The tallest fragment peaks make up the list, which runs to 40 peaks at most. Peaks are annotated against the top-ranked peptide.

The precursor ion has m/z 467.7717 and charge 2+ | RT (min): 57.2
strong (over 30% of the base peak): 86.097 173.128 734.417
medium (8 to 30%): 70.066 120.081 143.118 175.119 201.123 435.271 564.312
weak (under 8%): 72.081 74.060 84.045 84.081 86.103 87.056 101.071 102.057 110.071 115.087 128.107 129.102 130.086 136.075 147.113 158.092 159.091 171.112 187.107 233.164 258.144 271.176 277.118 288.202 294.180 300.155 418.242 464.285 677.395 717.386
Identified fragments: {"immonium E-18": 84.045, "immonium L/I": 86.097, "immonium F": 120.081, "LG-28 internal": 143.118, "y1-17": 158.092, "LG internal": 171.112, "a2": 173.128, "y1": 175.119, "b2": 201.123, "b3": 258.144, "y2-17": 271.176, "EF internal": 277.118, "y2": 288.202, "GLE internal": 300.155, "y3-17": 418.242, "y3": 435.271, "y4": 564.312, "y5": 677.395, "y6-17": 717.386, "y6": 734.417}
Likeliest peptide: SLGLEFLR
How sure: high
Mods: none | Formula: C43H71N11O12 | Calculated mass: 933.5284 Da | Mass error: +0.5 ppm | Explained intensity: 82% | Cleavages seen: 6 of 7 | Source protein: Uncharacterized protein (PTTT1_LOCUS21176, A0A8J9S4J6) | Protein positions: 539-546 | Organism: Phaeodactylum tricornutum

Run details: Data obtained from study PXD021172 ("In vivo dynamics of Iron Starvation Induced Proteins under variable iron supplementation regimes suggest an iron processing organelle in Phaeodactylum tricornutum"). The analysed material came from Phaeodactylum tricornutum. Proteolytic enzyme: trypsin. Measured on Q Exactive Plus.